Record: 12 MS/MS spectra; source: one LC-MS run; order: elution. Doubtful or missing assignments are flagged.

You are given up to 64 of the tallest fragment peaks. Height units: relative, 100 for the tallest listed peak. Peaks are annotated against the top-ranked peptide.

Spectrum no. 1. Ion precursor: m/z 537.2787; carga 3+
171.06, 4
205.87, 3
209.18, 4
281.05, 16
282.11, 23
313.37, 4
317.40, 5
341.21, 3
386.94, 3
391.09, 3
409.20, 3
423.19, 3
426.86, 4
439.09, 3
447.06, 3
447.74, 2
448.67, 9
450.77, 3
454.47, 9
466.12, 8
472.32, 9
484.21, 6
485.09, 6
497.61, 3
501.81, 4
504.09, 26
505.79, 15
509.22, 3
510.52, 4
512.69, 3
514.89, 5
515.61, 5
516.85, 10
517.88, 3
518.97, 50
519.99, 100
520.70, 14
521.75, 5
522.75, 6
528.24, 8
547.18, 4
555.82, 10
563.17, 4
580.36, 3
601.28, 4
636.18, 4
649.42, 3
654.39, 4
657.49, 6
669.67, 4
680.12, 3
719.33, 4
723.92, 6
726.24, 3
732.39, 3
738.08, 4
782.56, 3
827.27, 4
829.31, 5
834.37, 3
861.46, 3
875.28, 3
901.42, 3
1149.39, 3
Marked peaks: no assignments
Peptide call: unidentified
Observed mass: 1608.814 Da

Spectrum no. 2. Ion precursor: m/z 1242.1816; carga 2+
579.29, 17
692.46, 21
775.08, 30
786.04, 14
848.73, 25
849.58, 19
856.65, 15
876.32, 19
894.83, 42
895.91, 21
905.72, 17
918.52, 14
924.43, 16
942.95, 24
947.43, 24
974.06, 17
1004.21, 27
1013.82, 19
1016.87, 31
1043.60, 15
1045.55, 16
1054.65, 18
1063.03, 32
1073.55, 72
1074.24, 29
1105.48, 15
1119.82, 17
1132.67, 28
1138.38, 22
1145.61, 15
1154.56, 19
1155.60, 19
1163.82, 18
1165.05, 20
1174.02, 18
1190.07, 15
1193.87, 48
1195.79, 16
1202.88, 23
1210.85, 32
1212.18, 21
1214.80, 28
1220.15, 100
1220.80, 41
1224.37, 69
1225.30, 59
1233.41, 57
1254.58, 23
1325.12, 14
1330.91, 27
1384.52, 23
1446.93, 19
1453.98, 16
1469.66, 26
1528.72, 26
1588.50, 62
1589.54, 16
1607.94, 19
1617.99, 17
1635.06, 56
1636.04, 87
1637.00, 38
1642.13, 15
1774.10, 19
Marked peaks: no assignments
Peptide call: unassigned
Observed mass: 2482.349 Da

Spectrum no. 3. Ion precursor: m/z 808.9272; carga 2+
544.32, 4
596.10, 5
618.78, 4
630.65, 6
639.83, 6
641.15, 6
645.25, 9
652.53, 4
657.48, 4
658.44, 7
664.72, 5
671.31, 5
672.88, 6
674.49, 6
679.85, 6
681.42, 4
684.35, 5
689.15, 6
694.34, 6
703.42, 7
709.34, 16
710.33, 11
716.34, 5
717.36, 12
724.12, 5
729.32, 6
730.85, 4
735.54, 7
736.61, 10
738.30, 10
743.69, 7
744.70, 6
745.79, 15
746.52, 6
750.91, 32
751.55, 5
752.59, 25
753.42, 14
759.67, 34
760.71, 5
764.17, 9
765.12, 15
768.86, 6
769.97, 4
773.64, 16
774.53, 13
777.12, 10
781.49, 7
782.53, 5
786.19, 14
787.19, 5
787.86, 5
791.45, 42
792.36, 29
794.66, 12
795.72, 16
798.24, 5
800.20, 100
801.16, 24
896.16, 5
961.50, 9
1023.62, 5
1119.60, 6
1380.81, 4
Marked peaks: no assignments
Peptide call: no confident match
Observed mass: 1615.840 Da

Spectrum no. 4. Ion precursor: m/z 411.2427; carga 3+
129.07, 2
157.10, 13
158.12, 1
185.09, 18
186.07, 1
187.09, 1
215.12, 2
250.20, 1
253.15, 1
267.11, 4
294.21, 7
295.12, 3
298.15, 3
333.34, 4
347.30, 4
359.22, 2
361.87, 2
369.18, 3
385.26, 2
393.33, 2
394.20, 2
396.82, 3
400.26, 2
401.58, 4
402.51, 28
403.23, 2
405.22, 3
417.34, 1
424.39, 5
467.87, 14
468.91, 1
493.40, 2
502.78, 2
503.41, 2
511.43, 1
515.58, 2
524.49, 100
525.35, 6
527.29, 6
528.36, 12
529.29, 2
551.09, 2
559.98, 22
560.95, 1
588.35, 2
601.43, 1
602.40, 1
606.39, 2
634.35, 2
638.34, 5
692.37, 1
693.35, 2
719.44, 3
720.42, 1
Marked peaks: {"y8++": 424.39, "y9++ +S": 467.87, "y10++ +L": 524.49, "y11++ +A": 559.98, "b2 +LA": 185.09, "b3 +L": 298.15, "b4 +S": 385.26, "a2": 157.10}
Peptide call: LALSPFSVGGRK (80%); else something else (20%)
Observed mass: 1230.706 Da

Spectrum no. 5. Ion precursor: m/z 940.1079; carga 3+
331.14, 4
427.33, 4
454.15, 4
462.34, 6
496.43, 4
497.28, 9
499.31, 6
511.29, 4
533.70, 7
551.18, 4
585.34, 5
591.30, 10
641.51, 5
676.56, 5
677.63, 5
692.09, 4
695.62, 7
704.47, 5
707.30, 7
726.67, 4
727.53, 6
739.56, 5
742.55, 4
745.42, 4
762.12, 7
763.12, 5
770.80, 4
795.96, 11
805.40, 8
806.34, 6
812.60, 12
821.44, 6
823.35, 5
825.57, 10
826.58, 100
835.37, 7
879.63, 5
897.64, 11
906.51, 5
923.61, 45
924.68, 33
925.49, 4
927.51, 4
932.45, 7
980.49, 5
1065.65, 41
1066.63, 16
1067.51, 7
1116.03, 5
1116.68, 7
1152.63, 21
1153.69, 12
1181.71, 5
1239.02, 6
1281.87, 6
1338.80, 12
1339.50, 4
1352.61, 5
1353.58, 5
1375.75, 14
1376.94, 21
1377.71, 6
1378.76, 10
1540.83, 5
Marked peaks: no assignments
Peptide call: none found
Observed mass: 2817.302 Da

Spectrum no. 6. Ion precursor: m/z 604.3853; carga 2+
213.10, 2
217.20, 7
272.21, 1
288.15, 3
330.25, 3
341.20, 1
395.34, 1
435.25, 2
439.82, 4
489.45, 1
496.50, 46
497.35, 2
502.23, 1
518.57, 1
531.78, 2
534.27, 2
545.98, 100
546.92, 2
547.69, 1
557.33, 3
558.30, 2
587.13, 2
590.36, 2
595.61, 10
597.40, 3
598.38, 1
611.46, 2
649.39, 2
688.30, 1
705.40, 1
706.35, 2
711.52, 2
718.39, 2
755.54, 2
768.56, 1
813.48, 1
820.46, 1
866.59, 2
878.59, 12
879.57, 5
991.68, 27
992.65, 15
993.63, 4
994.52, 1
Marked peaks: {"y2 +VV": 217.20, "y3 +I": 330.25, "b5": 597.40, "b8 +PAI": 878.59, "b8++": 439.82, "b9 +I": 991.68, "b9++": 496.50, "b10++ +V": 545.98, "parent-H2O++": 595.61, "b5 13C": 598.38, "b8 13C": 879.57, "b9 13C": 992.65}
Peptide call: RPMIVPAIIVV (65%); else something else (35%)
Observed mass: 1206.756 Da

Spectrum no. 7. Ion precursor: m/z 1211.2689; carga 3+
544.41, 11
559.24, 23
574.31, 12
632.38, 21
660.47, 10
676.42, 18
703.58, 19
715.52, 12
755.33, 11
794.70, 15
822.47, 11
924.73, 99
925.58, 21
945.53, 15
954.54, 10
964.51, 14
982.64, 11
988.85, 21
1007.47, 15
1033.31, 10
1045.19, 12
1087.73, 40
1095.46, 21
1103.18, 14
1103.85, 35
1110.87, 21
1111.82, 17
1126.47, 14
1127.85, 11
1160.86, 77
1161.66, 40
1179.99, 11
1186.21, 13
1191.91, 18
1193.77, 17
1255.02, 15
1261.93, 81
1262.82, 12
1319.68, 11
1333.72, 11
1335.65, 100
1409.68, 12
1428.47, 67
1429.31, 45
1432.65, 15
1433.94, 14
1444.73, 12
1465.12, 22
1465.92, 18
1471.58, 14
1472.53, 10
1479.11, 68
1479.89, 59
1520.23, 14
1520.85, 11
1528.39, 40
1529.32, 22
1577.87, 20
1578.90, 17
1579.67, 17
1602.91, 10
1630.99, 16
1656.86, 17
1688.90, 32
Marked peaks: no assignments
Peptide call: no peptide assigned
Observed mass: 3630.785 Da

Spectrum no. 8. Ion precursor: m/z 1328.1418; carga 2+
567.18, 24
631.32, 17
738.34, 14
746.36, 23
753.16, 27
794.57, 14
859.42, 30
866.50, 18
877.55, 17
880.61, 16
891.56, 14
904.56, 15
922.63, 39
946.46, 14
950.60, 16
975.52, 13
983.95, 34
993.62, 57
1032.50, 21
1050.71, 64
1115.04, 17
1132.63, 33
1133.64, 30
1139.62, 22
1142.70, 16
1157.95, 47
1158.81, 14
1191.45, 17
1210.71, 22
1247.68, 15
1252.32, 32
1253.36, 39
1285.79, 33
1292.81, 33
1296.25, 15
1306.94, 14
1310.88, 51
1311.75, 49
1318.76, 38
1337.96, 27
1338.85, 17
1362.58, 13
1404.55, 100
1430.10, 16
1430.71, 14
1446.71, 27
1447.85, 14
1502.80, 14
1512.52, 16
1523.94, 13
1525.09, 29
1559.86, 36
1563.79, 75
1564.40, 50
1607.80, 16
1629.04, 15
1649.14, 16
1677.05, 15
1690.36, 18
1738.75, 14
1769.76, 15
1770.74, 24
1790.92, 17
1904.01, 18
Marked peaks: {"y11": 1132.63, "y12 +D": 1247.68, "y13 +A": 1318.76, "y14 +K": 1446.71, "y15 +I": 1559.86, "y23++": 1157.95, "b6": 567.18, "b8 +GE": 753.16, "b9 +I": 866.50, "b15": 1523.94, "b10-NH3": 950.60, "b12-H2O": 1191.45, "y14 13C": 1447.85}
Peptide call: [-17.0265]-QDDGPAGEITEIKADELASQLADASK (90%)
Precursor mass error: +4.9 ppm
Backbone bonds with an ion: 9 of 25
Observed mass: 2654.269 Da

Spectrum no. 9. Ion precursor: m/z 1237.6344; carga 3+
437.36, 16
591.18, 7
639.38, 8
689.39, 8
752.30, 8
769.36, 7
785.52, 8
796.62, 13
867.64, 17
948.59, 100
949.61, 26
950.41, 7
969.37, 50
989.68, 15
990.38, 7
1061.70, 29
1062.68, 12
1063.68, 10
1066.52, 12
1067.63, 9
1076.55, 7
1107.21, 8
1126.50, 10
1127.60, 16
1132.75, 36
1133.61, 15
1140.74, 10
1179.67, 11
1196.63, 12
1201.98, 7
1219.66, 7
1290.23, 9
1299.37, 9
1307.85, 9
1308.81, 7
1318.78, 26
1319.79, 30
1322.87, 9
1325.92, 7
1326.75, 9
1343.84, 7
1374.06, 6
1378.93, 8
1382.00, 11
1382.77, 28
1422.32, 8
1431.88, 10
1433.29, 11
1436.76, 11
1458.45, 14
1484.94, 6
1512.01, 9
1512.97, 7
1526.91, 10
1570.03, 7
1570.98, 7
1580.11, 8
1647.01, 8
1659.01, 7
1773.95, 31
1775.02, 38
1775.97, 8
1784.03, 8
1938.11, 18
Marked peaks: no assignments
Peptide call: unknown
Observed mass: 3709.881 Da

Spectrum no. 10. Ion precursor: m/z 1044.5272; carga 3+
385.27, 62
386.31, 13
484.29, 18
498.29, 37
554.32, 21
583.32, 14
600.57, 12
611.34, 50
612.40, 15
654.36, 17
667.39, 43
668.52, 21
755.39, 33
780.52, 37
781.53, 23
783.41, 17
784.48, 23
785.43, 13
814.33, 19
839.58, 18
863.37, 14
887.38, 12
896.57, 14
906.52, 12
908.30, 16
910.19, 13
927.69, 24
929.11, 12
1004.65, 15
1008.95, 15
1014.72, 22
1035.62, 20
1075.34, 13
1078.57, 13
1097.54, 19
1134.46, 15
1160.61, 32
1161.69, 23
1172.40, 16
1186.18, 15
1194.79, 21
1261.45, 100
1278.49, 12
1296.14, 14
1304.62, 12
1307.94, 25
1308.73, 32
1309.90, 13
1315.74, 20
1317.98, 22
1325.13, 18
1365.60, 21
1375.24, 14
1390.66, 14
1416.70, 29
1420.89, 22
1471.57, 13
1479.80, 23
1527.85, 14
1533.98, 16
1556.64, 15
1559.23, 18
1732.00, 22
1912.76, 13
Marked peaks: no assignments
Peptide call: unidentified
Observed mass: 3130.560 Da

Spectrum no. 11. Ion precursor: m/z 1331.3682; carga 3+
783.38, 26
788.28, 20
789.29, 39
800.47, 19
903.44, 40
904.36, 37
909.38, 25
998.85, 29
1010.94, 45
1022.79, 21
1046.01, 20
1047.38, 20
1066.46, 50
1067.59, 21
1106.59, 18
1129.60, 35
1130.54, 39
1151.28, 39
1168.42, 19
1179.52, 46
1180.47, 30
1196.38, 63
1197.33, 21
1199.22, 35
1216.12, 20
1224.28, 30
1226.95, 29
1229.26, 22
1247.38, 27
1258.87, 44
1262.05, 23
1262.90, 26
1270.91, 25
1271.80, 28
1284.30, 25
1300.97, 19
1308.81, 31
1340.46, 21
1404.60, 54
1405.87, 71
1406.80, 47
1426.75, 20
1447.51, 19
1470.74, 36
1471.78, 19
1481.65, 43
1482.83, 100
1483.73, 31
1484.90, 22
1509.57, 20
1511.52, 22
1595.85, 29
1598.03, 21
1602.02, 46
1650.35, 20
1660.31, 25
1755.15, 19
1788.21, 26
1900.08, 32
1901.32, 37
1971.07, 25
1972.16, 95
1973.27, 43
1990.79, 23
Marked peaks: no assignments
Peptide call: unknown
Observed mass: 3991.083 Da

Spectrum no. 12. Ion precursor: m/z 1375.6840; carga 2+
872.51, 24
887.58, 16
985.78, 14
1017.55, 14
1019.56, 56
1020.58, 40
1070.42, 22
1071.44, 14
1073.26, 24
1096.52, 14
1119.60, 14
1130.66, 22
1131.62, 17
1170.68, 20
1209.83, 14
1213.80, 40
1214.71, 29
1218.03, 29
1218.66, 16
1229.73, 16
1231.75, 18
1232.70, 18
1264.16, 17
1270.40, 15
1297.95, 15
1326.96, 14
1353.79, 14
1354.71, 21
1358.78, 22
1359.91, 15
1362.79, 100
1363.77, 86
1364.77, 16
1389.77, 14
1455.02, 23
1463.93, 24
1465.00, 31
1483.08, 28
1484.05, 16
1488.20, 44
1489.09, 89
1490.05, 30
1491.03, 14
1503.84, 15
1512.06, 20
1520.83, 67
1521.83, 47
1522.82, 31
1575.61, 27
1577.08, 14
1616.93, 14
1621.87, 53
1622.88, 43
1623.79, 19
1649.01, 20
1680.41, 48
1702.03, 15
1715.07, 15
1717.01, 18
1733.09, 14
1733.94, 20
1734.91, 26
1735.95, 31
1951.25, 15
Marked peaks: no assignments
Peptide call: no confident match
Observed mass: 2749.353 Da

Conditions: Material from Cutibacterium granulosum DSM 20700 was analysed. Protease: trypsin. Acquired on Orbitrap Fusion Lumos with CID. Fragments were measured at unit resolution, so match them within 0.5 m/z.